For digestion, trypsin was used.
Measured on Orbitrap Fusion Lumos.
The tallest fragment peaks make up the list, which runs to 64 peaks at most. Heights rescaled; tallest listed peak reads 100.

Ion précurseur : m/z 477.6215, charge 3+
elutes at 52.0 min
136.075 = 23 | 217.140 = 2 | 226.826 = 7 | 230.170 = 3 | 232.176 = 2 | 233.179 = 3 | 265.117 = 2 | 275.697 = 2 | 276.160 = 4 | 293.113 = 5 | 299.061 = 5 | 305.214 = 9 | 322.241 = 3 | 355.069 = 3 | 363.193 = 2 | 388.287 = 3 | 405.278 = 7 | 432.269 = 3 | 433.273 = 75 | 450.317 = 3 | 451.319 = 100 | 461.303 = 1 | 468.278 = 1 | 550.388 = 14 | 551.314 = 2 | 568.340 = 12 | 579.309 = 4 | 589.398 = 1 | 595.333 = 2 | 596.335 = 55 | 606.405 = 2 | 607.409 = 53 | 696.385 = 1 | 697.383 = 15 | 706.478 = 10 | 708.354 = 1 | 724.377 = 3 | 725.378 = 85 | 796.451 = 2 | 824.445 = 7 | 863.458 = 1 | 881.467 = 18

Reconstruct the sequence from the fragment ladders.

Given a precursor m/z of 477.6215 and a charge of 3+, the neutral mass equals 1429.843 Da.

From the C-terminus, the y series, with water plus one proton (19.018) as its origin:
y1 451.319: +432.301 = K(+304.21)
y2 550.388: +99.069 = V
y3 607.409: +57.021 = G
y4 706.478: +99.069 = V
Whole peptide (MH+) minus the last y ion: 724.37 = a stretch that the mass alone does not identify

b ions read from the N-terminal end; the starting point is a proton (1.007):
b1 433.273: +432.266 = Q with the terminal +304.21
b2 596.335: +163.062 = Y
b3 725.378: +129.043 = E
b4 824.445: +99.067 = V
b5 881.467: +57.022 = G
Between the last b ion and the whole peptide (MH+ - H2O): 531.37 = tentatively K(+304.21) + V, order unknown

The peptide assignment is [TMTpro]-QYEVGVK[TMTpro], for which the calculated mass is 1429.843 Da.

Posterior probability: 99%
Labelled peaks:
- immonium Y, 136.075
- int(YE-28), 265.117
- y2^2+, 275.697
- int(YE), 293.113
- whole tag, 305.214
- a1, 405.278
- b1, 433.273
- y1, 451.319
- y2, 550.388
- a2, 568.340
- b2-17, 579.309
- y3-18, 589.398
- b2, 596.335
- y3, 607.409
- a3, 697.383
- y4, 706.478
- b3-17, 708.354
- b3, 725.378
- a4, 796.451
- b4, 824.445
- b5-18, 863.458
- b5, 881.467